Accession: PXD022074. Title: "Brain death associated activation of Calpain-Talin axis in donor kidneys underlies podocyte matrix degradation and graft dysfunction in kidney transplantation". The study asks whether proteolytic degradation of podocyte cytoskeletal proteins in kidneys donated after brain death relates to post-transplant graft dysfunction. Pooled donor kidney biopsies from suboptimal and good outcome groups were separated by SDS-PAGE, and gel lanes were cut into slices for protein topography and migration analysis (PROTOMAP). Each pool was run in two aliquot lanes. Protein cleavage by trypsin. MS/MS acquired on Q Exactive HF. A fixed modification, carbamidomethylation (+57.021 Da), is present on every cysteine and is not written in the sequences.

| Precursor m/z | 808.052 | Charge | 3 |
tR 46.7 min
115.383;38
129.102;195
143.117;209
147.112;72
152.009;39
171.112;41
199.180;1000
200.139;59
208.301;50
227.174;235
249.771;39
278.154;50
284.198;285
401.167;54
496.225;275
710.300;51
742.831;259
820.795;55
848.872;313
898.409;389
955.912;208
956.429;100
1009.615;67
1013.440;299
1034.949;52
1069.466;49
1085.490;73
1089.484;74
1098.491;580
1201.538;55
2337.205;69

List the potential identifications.
LIGIDDVPDARGDKMSQDSMMK, very strong, 99%

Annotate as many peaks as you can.
y1 = 147.112, y2 = 278.154, y4 = 496.225, y9 = 1085.490, y13^2 = 742.831, y15^2 = 848.872, y16^2 = 898.409, y17^2 = 955.912, y18^2 = 1013.440, y20^2 = 1098.491, b2 = 227.174, b3 = 284.198, y1-H2O = 129.102, y20-H2O^2 = 1089.484, a2 = 199.180, int. IG-CO = 143.117, int. IG = 171.112, int. GIDD = 401.167

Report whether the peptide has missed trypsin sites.
The count is 2, after R11 and K14.